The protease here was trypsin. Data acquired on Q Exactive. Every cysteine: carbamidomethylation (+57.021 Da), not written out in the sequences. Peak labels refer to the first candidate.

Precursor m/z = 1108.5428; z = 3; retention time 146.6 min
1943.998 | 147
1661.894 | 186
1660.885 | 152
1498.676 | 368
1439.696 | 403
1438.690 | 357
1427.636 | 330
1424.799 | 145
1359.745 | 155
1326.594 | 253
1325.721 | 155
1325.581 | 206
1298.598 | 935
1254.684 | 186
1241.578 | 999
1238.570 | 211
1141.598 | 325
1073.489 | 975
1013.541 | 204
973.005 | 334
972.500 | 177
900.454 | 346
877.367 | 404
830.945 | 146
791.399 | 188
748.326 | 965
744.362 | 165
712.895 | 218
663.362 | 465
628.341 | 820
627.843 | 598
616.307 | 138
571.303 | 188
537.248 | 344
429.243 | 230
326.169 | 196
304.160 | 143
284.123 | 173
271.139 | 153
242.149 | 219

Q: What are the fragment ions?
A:
ion	m/z
y2	304.160
y6	748.326
y7	877.367
y9	1073.489
y9++	537.248
y11	1241.578
y12	1298.598
y13	1427.636
y14	1498.676
b5	616.307
b6	744.362
b8	900.454
b9	1013.541
b10	1141.598
b11	1254.684
b12	1325.721
b13	1424.799
internal LQ	242.149
internal EGP	284.123
internal PVE	326.169

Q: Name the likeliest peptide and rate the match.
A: YPQNLQGVLQLAVDAGSAAEGPAPVEPMSEER
Confidence: 0.95
Also possible: none found

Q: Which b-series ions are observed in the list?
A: b5, b6, b8, b9, b10, b11, b12 and b13.